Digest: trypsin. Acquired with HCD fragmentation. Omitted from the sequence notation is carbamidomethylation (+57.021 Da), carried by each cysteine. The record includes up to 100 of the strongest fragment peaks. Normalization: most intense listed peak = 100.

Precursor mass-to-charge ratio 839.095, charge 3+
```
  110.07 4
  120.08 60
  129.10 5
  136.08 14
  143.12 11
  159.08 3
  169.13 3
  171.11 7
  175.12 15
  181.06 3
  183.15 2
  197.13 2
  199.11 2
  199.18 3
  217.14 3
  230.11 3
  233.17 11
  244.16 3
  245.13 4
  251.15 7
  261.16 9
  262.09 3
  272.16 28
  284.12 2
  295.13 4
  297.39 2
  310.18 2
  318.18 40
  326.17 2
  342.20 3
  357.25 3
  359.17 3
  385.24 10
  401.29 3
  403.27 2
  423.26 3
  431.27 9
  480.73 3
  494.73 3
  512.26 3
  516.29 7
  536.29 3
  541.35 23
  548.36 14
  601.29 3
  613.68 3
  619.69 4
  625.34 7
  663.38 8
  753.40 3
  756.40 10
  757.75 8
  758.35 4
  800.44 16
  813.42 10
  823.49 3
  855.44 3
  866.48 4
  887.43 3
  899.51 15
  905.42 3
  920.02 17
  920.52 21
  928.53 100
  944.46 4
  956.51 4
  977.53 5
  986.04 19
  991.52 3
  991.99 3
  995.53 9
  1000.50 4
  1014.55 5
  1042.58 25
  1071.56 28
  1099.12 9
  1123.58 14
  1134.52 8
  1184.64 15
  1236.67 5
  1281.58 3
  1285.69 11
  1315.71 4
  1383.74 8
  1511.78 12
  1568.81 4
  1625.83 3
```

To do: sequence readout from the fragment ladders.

The neutral mass of the precursor (m/z 839.095, 3+) is 2514.263 Da.

With water plus a proton (19.018) as the starting point, the y ladder from the C-terminus reads:
y1 175.12: +156.10 = R
y3 401.29: +226.17 = tentatively L/I + L/I
y4 548.36: +147.07 = F
y5 663.38: +115.02 = D
y6 800.44: +137.06 = H
y7 899.51: +99.07 = V
y9 1071.56: +172.05 = a gap that could be D + G
y10 1184.64: +113.08 = L/I
y11 1285.69: +101.05 = T
y13 1511.78: +226.09 = a gap that could be E + P
y14 1568.81: +57.03 = G
y15 1625.83: +57.02 = G
Step from the final y ion to the whole peptide (MH+): 889.44 = a gap (residues unknown)

Reading from the N-terminal end, the b series starts at a proton (1.007):
b2 159.08: +158.07 = a gap that could be A + S, or G + T
b3 272.16: +113.08 = L/I
b4 385.24: +113.08 = L/I
b5 516.29: +131.05 = M

Across the two ladders, b 516.29 to the complement of y 1625.83: 374.16 = a gap (residues unknown)

That gives {158.07}LLM{374.16}GG{226.09}TL{172.05}VHDF{226.17}R; these steps do not settle the rest. Any L could be I.

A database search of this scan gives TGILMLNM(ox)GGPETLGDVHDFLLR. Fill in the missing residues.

158.07: TG, 158.069 by calculation
374.16: LNM(ox), 374.162 by calculation
226.09: PE, 226.095 by calculation
172.05: GD, 172.048 by calculation
226.17: LL, 226.168 by calculation
The whole peptide comes to 2514.261 Da, against 2514.263 measured.

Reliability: 0.99
Annotation:
mz,ion
175.12,y1
401.29,y3
548.36,y4
663.38,y5
800.44,y6
899.51,y7
1071.56,y9
536.29,y9++
1184.64,y10
1285.69,y11
1511.78,y13
756.40,y13++
1568.81,y14
1625.83,y15
813.42,y15++
1000.50,y18++
159.08,b2
272.16,b3
385.24,b4
516.29,b5
991.99,y18-NH3++
244.16,a3
357.25,a4
262.09,internal M(ox)GG
284.12,internal GPE
359.17,internal MLN
110.07,immonium H
120.08,immonium F